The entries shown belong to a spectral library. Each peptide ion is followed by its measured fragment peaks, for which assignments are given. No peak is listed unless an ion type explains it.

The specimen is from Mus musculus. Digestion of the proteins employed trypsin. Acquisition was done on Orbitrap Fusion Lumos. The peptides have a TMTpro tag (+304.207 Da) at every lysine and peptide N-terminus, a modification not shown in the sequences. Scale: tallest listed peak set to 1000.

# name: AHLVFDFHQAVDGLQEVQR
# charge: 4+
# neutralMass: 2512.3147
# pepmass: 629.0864
110.071: 325 [imm H]
120.081: 32 [imm F]
175.118: 101 [y1]
200.102: 20 [internal-QA]
266.124: 29 [internal-HQ]
285.133: 67 [internal-FH]
303.177: 66 [y2]
348.255: 22 [a1]
376.250: 311 [b1]
402.244: 136 [y3]
413.193: 43 [internal-FHQ]
436.768: 31 [b5(2+)]
484.229: 22 [internal-FHQA]
485.314: 186 [a2]
513.309: 1000 [b2]
531.287: 218 [y4]
547.229: 41 [internal-FDFH]
598.397: 64 [a3]
626.393: 426 [b3]
641.335: 84 [y5-18]
642.320: 90 [y5-17]
659.346: 264 [y5]
697.466: 76 [a4]
725.461: 187 [b4]
772.429: 57 [y6]
812.423: 34 [y7-17]
829.451: 340 [y7]
927.453: 55 [y8-17]
987.556: 355 [b6]
1043.544: 213 [y9]
1106.628: 70 [a7]
1114.580: 291 [y10]
1134.623: 159 [b7]
1224.626: 47 [y11-18]
1225.619: 54 [y11-17]
1242.640: 106 [y11]
1243.687: 73 [a8]
1271.682: 176 [b8]
1371.746: 38 [a9]
1379.701: 60 [y12]
1399.740: 325 [b9]
1470.778: 256 [b10]
1526.767: 32 [y13]
1569.847: 52 [b11]
1684.871: 87 [b12]
1741.894: 126 [b13]
1788.862: 40 [y15]
1887.945: 389 [y16]
Estimated confidence: 0.99

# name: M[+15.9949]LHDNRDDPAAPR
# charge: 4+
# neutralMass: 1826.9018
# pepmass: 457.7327
110.071: 256 [imm H]
158.092: 28 [y1-17]
169.097: 41 [internal-PA]
175.119: 77 [y1]
240.134: 43 [internal-PAA]
253.093: 25 [internal-HD]
255.145: 232 [y2-17]
272.171: 99 [y2]
326.182: 53 [y3-17]
343.208: 68 [y3]
386.178: 30 [internal-DNR]
414.246: 80 [y4]
452.249: 138 [b1]
494.272: 45 [y5-17]
501.204: 221 [internal-DNRD]
501.335: 184 [b2-64]
511.298: 1000 [y5]
565.333: 54 [b2]
674.397: 43 [a3]
1011.496: 124 [y9]
1126.522: 123 [y10]
1138.590: 42 [b7-64]
1202.589: 20 [b7]
1253.618: 288 [b8-64]
1263.581: 89 [y11]
1317.616: 101 [b8]
1376.662: 25 [y12]
1414.656: 17 [b9]
Estimated confidence: 0.99

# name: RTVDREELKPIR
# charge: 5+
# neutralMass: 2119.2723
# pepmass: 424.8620
112.087: 110 [imm R-17]
158.092: 154 [y1-17]
175.119: 1000 [y1]
193.131: 97 [y3(2+)]
288.203: 134 [y2]
368.229: 213 [y3-17]
385.255: 935 [y3]
534.368: 63 [a2]
545.336: 68 [b2-17]
817.557: 134 [y4]
930.641: 103 [y5]
932.558: 73 [b5]
1044.575: 193 [b6-17]
1173.616: 277 [b7-17]
1286.701: 77 [b8-17]
1303.727: 179 [b8]
1659.963: 90 [y11]
1708.033: 192 [a9]
1736.030: 106 [b9]
Estimated confidence: 0.99

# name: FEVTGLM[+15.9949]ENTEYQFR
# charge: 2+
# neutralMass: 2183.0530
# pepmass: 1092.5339
175.119: 360 [y1]
305.214: 355 [cleaved tag]
424.288: 595 [a1]
452.282: 941 [b1]
581.325: 1000 [b2]
613.309: 448 [y4]
680.393: 691 [b3]
742.354: 309 [y5]
826.371: 241 [y6-17]
838.459: 447 [b5]
923.554: 278 [a6]
951.544: 580 [b6]
957.440: 446 [y7]
1086.480: 241 [y8]
1169.526: 400 [y9-64]
1339.628: 529 [y11-64]
1440.678: 813 [y12-64]
1539.746: 450 [y13-64]
1668.780: 566 [y14-64]
Estimated confidence: 0.99

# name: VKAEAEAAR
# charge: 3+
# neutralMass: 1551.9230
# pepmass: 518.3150
112.087: 104 [imm R-17]
158.092: 248 [y1-17]
175.119: 1000 [y1]
229.129: 92 [y2-17]
300.166: 92 [y3-17]
305.214: 219 [cleaved tag]
317.193: 664 [y3]
376.288: 138 [a1]
404.283: 298 [b1]
646.314: 89 [y6]
717.351: 249 [y7]
836.585: 151 [b2]
907.619: 104 [b3]
1107.700: 313 [b5]
1149.650: 357 [y8]
1208.746: 117 [a6]
1236.743: 930 [b6]
1307.779: 569 [b7]
Estimated confidence: 0.99